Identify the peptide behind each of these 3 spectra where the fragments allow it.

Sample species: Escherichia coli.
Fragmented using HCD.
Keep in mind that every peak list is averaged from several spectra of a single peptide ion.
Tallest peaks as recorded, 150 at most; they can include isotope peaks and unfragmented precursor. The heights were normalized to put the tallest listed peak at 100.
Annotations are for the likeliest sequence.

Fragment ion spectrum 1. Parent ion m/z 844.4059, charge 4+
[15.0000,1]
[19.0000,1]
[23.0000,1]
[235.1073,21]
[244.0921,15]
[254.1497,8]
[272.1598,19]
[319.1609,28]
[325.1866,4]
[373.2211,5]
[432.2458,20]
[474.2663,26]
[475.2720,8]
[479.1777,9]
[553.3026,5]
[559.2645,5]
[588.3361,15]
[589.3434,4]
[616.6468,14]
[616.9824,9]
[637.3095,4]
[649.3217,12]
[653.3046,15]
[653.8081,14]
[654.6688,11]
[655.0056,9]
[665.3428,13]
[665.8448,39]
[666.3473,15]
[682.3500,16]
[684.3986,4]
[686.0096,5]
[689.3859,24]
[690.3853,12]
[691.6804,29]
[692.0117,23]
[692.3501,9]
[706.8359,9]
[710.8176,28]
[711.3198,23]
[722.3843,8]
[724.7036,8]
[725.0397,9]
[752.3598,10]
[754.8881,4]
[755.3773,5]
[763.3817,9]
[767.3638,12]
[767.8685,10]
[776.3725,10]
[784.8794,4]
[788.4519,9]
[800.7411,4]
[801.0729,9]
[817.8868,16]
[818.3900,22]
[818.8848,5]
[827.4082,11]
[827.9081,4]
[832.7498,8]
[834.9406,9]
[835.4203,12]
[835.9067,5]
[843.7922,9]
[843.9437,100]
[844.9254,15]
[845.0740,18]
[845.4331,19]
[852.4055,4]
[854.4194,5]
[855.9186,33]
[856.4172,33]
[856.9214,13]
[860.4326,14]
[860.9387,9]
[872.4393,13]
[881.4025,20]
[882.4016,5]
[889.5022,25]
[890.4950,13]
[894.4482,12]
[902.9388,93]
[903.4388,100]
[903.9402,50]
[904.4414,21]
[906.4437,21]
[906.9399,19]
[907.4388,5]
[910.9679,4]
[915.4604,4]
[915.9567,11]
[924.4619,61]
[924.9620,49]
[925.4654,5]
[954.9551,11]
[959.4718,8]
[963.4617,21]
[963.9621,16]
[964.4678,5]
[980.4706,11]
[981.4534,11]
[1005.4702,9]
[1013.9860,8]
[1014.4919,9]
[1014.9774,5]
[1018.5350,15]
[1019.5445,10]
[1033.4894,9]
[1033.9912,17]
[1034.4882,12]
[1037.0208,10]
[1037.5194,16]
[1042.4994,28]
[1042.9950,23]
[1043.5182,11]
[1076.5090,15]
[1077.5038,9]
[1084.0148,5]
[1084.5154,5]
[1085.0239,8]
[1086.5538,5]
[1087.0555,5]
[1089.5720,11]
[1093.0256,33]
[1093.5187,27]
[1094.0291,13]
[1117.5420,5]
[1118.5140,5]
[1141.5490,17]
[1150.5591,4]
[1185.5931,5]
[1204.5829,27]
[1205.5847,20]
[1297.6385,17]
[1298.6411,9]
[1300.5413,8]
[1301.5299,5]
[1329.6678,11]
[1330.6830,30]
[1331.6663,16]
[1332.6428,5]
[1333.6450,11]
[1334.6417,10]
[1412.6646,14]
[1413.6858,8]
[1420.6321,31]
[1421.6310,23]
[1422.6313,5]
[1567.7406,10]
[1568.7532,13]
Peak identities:
mz,ion
254.1497,internal LTG-H2O
272.1598,internal LTG
637.3095,b(12)-H2O(2+)
649.3217,y(12)(2+)
706.8359,y(13)(2+)
763.3817,y(14)(2+)
827.4082,y(16)(2+)
827.9081,y(16)(2+) M+1
855.9186,y(17)(2+)
856.4172,y(17)(2+) M+1
856.9214,y(17)(2+) M+2
881.4025,b(18)-NH3(2+)
906.4437,y(18)(2+)
906.9399,y(18)(2+) M+1
907.4388,y(18)(2+) M+2
954.9551,y(19)-NH3(2+)
963.4617,y(19)(2+)
963.9621,y(19)(2+) M+1
964.4678,y(19)(2+) M+2
1005.4702,y(20)-NH3(2+)
1013.9860,y(20)(2+)
1014.4919,y(20)(2+) M+1
1014.9774,y(20)(2+) M+2
1033.4894,y(21)-H2O(2+)
1033.9912,y(21)-NH3(2+)
1034.4882,y(21)-NH3(2+) M+1
1042.4994,y(21)(2+)
1042.9950,y(21)(2+) M+1
1084.0148,y(22)-H2O(2+)
1084.5154,y(22)-H2O(2+) M+1
1085.0239,y(22)-H2O(2+) M+2
1093.0256,y(22)(2+)
1093.5187,y(22)(2+) M+1
1094.0291,y(22)(2+) M+2
1117.5420,b(23)(2+)
1141.5490,y(10)
1297.6385,y(12)
1298.6411,y(12) M+1
1412.6646,y(13)
1413.6858,y(13) M+1
Possible sequences:
1. MKDLSSN[+0.9840]TQALTGTNTGGAIDGVSTTDRSPYSK (65%)
2. MKDLSSNTQALTGTN[+0.9840]TGGAIDGVSTTDRSPYSK (25%)

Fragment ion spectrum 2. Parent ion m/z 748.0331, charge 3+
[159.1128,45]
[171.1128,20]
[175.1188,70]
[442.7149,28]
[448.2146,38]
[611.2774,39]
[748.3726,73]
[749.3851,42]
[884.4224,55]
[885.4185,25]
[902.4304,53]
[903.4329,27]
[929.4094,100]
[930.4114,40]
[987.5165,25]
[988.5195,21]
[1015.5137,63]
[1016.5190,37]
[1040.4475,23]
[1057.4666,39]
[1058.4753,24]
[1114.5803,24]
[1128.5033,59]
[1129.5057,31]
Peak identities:
mz,ion
171.1128,internal VA
175.1188,y(1)
442.7149,b(9)-H2O(2+)
448.2146,y(4)
611.2774,y(5)
884.4224,b(9)-H2O
885.4185,b(9)-H2O M+1
902.4304,b(9)
903.4329,b(9) M+1
929.4094,y(8)
930.4114,y(8) M+1
987.5165,a(10)
988.5195,a(10) M+1
1015.5137,b(10)
1016.5190,b(10) M+1
1040.4475,y(9)-NH3
1057.4666,y(9)
1058.4753,y(9) M+1
1114.5803,b(11)
1128.5033,y(10)
1129.5057,y(10) M+1
Possible sequences:
1. LSNRDSAASIVAQGNFYGTDR (90%)
Formula: C94H148N30O34
Residues whose order the peaks leave open: L1-S9, G14-F16, G18-D20

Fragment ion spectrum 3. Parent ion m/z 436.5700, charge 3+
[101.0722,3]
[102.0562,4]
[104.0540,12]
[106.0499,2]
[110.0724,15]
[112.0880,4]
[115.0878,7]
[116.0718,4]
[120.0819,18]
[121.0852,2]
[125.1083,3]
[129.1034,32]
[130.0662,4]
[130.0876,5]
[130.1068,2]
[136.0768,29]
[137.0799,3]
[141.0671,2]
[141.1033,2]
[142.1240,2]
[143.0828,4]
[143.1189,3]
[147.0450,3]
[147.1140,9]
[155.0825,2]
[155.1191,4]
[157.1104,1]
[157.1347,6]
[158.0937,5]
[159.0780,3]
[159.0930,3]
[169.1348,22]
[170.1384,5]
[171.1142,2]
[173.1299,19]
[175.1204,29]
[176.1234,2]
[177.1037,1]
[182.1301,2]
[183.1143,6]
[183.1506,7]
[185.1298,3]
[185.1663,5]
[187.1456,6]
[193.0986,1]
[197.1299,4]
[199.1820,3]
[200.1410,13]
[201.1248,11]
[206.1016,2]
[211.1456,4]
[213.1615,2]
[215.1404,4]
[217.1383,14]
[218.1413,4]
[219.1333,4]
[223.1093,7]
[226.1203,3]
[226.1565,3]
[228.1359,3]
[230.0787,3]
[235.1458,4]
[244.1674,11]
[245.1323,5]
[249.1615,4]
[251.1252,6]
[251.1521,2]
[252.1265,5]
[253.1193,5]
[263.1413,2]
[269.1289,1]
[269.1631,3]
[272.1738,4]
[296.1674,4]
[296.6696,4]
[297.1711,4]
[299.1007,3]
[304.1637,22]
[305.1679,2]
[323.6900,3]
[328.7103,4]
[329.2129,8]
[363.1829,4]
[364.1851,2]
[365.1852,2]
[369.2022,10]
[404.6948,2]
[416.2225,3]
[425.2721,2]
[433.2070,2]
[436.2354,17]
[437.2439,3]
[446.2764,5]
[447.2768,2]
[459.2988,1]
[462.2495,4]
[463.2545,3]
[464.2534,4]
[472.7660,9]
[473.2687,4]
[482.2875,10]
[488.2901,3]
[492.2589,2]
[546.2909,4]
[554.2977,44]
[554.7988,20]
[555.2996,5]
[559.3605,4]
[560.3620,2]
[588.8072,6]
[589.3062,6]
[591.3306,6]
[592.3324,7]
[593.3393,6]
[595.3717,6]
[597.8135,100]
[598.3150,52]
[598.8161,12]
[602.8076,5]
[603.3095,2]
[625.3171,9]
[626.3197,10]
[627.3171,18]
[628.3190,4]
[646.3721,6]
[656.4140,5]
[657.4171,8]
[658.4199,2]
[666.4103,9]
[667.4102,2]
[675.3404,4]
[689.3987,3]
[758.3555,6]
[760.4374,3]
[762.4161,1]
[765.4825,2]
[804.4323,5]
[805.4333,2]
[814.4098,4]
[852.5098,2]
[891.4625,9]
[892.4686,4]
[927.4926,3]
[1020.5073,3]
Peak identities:
mz,ion
102.0562,E immonium
112.0880,R-NH3 immonium
136.0768,Y immonium
137.0799,Y immonium M+1
157.1104,y(1)-H2O
158.0937,y(1)-NH3
173.1299,a(2)
175.1204,y(1)
176.1234,y(1) M+1
183.1143,b(2)-H2O
201.1248,b(2)
304.1637,y(2)
305.1679,y(2) M+1
364.1851,internal SYL
416.2225,y(6)(2+)
433.2070,y(3)
464.2534,y(7)-NH3(2+)
472.7660,y(7)(2+)
473.2687,y(7)(2+) M+1
546.2909,y(4)
554.2977,y(8)(2+)
554.7988,y(8)(2+) M+1
555.2996,y(8)(2+) M+2
588.8072,y(9)-H2O(2+)
589.3062,y(9)-H2O(2+) M+1
597.8135,y(9)(2+)
598.3150,y(9)(2+) M+1
598.8161,y(9)(2+) M+2
675.3404,y(5)
762.4161,b(6)
814.4098,y(6)-NH3
927.4926,y(7)-NH3
Possible sequences:
1. LSYLRELEER (99%)
Formula: C57H94N16O19
Residues whose order the peaks leave open: none